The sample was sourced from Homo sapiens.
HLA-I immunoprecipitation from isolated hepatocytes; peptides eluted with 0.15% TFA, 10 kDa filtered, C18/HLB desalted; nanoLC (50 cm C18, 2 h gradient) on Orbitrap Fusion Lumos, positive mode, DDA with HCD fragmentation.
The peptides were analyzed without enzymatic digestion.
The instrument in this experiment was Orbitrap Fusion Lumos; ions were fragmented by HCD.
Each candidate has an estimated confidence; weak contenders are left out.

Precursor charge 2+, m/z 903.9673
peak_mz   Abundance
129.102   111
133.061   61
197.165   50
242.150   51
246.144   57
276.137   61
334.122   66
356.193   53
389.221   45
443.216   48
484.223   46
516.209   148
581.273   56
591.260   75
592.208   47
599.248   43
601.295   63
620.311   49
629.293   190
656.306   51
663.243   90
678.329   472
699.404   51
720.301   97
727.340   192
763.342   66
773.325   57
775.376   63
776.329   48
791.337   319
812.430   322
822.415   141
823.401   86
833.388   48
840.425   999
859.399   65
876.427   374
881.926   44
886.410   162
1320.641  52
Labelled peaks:
133.06,y1
246.14,y2
699.40,b7
1320.64,b13
356.19,y3-H2O
Sequences that fit:
* DAKIGTIYEGASNIQLN: 90%
Precursor error: +2.3 ppm
Intensity explained: 5%
Bonds covered: 4 of 16
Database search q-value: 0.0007
Protein match: Short/branched chain specific acyl-CoA dehydrogenase, mitochondrial (ACADSB, P45954)
Position in protein: 406-422